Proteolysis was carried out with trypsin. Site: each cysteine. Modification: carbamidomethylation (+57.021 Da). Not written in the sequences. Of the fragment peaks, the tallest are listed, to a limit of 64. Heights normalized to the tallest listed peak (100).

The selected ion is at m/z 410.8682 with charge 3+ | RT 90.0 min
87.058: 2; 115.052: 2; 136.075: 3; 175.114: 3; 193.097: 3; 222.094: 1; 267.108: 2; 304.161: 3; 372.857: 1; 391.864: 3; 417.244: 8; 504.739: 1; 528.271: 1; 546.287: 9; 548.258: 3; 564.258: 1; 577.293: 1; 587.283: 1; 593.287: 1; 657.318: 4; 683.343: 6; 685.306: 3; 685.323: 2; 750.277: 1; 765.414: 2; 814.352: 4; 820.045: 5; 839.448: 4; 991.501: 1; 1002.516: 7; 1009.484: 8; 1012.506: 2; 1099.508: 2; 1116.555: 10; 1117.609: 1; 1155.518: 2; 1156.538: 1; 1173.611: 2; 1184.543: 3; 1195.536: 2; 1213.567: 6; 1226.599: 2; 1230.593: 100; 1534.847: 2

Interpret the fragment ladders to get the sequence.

Precursor neutral mass is 1229.583 Da (m/z 410.8682, charge state 3+).

With water plus a proton (19.018) as the starting point, the y ladder from the C-terminus reads:
y2 304.161: +285.143 = a gap that could be E + R, or V + W
y3 417.244: +113.083 = L/I
y4 546.287: +129.043 = E
y5 683.343: +137.056 = H
y6 839.448: +156.105 = R
y7 1002.516: +163.068 = Y
y8 1116.555: +114.039 = N
The last y ion falls 114.04 short of MH+, which corresponds to maybe N, or G + G

b series | from N-terminus | start H+ (1.007):
b 115.052: +114.045 = maybe N, or G + G
b 548.258: +433.206 = a gap of unknown composition
b 685.323: +137.065 = H
b 814.352: +129.029 = E
From the last b ion up to MH+ less water: 398.23 = a gap of unknown composition

That gives {114.045}NYRHEL{285.143}; these steps do not settle the rest. Leu and Ile weigh the same, so both are written L.

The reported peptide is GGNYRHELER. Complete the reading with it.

114.045 = GG (calculated 114.043)
285.143 = ER (calculated 285.144)
Total: 1229.590 Da calculated, 1229.583 Da from the precursor.

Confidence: confident
Ion assignments: y2 +ER = 304.161; y3 +L = 417.244; y4 +E = 546.287; y5 +H = 683.343; y6 +R = 839.448; y7 +Y = 1002.516; y8 +N = 1116.555; y8^3 = 372.857; y9^2 +G = 587.283; y9^3 = 391.864; b2 +GG = 115.052; b5 +NYR = 548.258; b6 +H = 685.323; b7 +E = 814.352; y4-H2O = 528.271; y8-NH3 = 1099.508; y9-NH3 = 1156.538; a6 = 657.318; prec = 1230.593; immonium Y = 136.075